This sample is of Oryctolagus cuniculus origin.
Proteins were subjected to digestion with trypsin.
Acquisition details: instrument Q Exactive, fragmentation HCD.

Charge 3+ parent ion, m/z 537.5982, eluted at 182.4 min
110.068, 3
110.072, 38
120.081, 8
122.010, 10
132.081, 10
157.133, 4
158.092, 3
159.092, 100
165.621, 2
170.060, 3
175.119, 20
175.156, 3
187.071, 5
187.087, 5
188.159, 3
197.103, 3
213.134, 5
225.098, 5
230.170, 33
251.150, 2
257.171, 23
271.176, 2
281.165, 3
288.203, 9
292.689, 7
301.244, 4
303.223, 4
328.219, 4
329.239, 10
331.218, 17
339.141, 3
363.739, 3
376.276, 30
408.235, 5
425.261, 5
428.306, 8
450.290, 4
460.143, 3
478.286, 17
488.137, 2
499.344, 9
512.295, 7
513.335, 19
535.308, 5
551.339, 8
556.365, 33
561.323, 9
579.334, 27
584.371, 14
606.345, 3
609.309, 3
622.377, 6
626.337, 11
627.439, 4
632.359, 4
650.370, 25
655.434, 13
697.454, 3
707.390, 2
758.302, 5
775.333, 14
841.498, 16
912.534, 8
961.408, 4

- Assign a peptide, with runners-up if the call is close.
  (+229.16)-TFTAWC(+45.99)NSHLR - 99%

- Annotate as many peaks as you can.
  110.072 = imm H; 120.081 = imm F; 158.092 = y(1)-NH3; 159.092 = imm W; 175.119 = y(1); 197.103 = int SH-CO; 213.134 = y(3)++; 225.098 = int SH; 230.170 = intact tag; 251.150 = int HL; 271.176 = y(2)-NH3; 288.203 = y(2); 303.223 = a(1); 331.218 = b(1); 339.141 = int NSH; 408.235 = y(3)-NH3; 425.261 = y(3); 450.290 = a(2); 478.286 = b(2); 488.137 = int C(+45.99)NSH; 512.295 = y(4); 551.339 = a(3); 561.323 = b(3)-H2O; 579.334 = b(3); 609.309 = y(5)-NH3; 622.377 = a(4); 626.337 = y(5); 632.359 = b(4)-H2O; 650.370 = b(4); 758.302 = y(6)-NH3; 775.333 = y(6); 961.408 = y(7)

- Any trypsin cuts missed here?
  None present.